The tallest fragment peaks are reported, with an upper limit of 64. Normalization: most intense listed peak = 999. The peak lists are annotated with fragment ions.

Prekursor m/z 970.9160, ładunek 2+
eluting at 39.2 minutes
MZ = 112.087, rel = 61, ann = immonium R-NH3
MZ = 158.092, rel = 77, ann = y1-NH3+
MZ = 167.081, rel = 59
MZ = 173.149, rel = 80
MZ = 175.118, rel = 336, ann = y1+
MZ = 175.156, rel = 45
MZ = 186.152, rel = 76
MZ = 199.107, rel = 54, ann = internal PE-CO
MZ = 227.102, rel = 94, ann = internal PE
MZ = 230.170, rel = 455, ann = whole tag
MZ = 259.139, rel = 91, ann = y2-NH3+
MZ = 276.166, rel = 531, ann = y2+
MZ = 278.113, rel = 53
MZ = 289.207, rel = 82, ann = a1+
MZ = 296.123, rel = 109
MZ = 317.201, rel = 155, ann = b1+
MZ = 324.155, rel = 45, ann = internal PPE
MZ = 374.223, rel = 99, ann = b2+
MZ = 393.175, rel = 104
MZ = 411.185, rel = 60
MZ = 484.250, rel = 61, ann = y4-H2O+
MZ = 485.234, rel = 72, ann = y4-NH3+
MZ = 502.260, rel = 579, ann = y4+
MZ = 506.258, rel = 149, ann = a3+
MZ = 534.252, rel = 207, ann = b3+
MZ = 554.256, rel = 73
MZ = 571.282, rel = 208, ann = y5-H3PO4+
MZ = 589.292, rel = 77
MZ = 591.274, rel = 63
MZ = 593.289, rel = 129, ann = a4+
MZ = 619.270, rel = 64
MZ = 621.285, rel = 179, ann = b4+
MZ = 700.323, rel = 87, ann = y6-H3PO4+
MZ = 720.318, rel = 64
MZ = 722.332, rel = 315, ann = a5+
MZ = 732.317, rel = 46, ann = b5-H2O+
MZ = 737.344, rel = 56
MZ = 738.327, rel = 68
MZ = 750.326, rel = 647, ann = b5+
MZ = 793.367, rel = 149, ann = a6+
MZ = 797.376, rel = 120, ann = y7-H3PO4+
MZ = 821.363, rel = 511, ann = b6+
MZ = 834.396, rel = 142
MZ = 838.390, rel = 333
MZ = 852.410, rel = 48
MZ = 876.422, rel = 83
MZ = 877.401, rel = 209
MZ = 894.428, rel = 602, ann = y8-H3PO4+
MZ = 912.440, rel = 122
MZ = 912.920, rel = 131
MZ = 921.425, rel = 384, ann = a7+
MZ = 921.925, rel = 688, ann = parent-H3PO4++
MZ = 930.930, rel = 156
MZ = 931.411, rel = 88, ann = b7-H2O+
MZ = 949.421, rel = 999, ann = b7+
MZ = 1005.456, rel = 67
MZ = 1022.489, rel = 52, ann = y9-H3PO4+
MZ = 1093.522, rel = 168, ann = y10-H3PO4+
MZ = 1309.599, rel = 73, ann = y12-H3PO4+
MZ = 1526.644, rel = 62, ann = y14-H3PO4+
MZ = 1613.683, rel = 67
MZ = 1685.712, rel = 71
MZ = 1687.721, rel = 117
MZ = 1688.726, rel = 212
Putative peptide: (+229.16)-SGC(+57.02)SEAQPPES(+79.97)PETR (prob. 99%)
Modifications: a TMT 6/10/11-plex tag on the N-terminus, carbamidomethylation on C3 and phosphorylation on S11; Molecular formula: C72[13C]4H123N21[15N]O33PS; Monoisotopic mass: 1939.8186 Da; Intensity explained: 75%; Cleavages seen: 10 of 14; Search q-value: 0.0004; Protein: Transforming acidic coiled-coil-containing protein 3 (TACC3, Q9Y6A5); Protein's organism: Homo sapiens; Precursor neutral mass: 1939.817 Da

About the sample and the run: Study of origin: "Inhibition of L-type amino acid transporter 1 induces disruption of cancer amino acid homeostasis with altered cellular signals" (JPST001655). organism=Homo sapiens. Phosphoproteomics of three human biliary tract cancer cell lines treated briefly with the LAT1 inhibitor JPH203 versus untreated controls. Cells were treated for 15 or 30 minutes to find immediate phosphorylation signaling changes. Peptides were produced with trypsin as the protease. Which instrument? Q Exactive.